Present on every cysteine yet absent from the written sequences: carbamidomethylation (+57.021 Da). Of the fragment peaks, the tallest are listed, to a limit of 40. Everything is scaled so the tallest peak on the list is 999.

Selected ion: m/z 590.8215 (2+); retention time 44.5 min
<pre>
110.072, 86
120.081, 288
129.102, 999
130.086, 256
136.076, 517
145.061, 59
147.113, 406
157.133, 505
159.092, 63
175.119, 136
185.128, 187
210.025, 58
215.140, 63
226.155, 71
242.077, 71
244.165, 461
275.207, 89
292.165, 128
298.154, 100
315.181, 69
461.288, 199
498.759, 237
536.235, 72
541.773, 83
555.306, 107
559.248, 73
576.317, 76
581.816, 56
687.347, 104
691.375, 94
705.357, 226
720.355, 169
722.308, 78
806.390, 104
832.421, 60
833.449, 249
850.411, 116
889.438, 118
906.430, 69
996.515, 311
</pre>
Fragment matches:
147.113: y1 +K
275.207: y2 +K
461.288: y3 +W
576.317: y4 +D
705.357: y5 +E
833.449: y6 +K
996.515: y7 +Y
498.759: y7^2
555.306: y8^2 +L
185.128: b2 +AL
720.355: b6
906.430: b7 +W
129.102: y1-H2O
130.086: y1-NH3
687.347: y5-H2O
157.133: a2
581.816: precursor-H2O^2
292.165: int YK
315.181: int WK
536.235: int YKED
559.248: int KEDW
136.076: immonium Y
159.092: immonium W
ID: ALYKEDWKK, secure
Error: -0.3 ppm | Matched intensity: 72% | Bonds covered: 8 of 8 | Source protein: Butyrophilin-like protein 1 (Btnl1, Q7TST0) | Taxon: Mus musculus | Neutral mass: 1179.628 Da | Order not shown by the fragments: none

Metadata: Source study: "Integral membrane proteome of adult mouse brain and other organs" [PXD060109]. In terms of species, the sample is from Mus musculus. The sample: genotype: wild type; material: intestine; extract: integral membrane fraction (carbonate-extracted); time: adult. Proteins were subjected to digestion with trypsin.